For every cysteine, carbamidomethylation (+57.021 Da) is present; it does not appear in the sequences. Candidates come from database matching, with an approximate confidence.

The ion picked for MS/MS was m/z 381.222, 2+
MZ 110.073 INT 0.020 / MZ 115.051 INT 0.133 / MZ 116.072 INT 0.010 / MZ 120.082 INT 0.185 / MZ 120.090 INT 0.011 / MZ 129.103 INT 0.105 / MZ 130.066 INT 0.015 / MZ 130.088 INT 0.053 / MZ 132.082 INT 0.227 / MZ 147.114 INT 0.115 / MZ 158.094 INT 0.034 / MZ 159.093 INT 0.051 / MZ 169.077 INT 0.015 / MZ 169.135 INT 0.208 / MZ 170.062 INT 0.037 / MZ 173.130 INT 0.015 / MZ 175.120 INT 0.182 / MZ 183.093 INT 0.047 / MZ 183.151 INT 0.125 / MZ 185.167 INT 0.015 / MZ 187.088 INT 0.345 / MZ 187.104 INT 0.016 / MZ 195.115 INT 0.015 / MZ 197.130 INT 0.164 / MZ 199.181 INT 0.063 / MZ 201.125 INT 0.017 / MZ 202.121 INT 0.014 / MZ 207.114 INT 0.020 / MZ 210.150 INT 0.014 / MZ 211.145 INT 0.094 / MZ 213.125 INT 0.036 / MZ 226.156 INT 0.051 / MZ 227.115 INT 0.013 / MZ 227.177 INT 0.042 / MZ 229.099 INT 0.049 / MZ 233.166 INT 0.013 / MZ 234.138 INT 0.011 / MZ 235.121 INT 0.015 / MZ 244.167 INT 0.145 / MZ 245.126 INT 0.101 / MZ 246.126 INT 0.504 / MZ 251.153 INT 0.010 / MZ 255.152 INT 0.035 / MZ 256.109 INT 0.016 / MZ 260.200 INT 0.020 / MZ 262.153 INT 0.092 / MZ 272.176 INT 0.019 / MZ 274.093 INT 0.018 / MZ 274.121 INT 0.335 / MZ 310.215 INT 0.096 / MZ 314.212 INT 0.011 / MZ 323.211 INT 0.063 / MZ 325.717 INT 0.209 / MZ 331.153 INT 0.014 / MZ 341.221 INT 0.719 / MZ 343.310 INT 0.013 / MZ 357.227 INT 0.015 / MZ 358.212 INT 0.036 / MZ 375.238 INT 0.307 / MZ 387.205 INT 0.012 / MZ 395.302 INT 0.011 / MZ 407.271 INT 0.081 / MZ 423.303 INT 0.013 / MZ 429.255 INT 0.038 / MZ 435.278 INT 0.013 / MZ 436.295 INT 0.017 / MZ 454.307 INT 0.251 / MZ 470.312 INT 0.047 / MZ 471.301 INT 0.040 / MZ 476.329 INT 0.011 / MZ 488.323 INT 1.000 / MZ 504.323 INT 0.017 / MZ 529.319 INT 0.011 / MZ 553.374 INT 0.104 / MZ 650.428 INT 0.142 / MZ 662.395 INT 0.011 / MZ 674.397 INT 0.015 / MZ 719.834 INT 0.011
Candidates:
1. SWLLSR | 0.85
2. SWIISR | 0.15
I/L variants: identical fragment masses.
Modified residues: none; Elemental formula: C35H56N10O9; Matched intensity: 39%
Fragment assignments (first sequence): 488.323 y_4 | 246.126 a_2 | 274.121 b_2 | 375.238 y_3 | 175.120 y_1 | 245.126 y_2-NH3 | 262.153 y_2 | 159.093 immonium W | 470.312 y_4-H2O | 471.301 y_4-NH3 | 358.212 y_3-NH3 | 158.094 y_1-NH3 | 256.109 b_2-H2O | 674.397 y_5 | 357.227 y_3-H2O | 387.205 b_3 | 314.212 int LLS

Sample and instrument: This one is from Homo sapiens. Tandem mass spectra were obtained by HCD.